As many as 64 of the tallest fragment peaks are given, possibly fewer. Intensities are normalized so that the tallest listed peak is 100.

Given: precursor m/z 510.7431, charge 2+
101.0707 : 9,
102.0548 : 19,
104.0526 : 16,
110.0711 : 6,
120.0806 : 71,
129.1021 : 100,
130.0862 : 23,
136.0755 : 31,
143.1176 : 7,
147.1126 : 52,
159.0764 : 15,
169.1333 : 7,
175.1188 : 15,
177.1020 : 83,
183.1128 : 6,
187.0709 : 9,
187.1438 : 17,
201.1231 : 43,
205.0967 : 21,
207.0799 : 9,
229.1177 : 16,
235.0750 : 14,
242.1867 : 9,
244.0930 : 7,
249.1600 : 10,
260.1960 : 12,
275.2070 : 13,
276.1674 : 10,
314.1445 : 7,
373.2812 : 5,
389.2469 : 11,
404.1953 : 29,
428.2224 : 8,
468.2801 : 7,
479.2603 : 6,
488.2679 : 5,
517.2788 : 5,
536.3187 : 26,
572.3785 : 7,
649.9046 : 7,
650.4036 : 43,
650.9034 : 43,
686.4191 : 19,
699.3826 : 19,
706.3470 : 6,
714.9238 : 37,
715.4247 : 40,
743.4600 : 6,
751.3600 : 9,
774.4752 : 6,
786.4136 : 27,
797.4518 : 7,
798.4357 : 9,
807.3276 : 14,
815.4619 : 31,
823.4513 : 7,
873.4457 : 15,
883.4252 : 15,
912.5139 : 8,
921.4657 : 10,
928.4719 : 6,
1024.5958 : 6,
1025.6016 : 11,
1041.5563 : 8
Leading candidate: M(+15.99)SSYFLTR (very high, 99%)
Mods: oxidation on M1; Formula: C45H69N11O14S; Calculated monoisotopic mass: 1019.4746 Da; Matched intensity: 23%; Cleavages seen: 7 of 7; Precursor neutral mass: 1019.472 Da
Marked peaks:
  104.05 imm M
  120.08 imm F
  136.08 imm Y
  175.12 y1+
  207.08 a2+
  235.08 b2+
  276.17 y2+
  389.25 y3+
  428.22 y7-H2O++
  536.32 y4+
  699.38 y5+
  786.41 y6+
  873.45 y7+

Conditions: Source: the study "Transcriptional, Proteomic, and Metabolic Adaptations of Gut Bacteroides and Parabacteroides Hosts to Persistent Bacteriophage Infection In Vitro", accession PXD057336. Digestion: trypsin. For these measurements the instrument was Orbitrap Exploris 480 and fragmentation was done by HCD.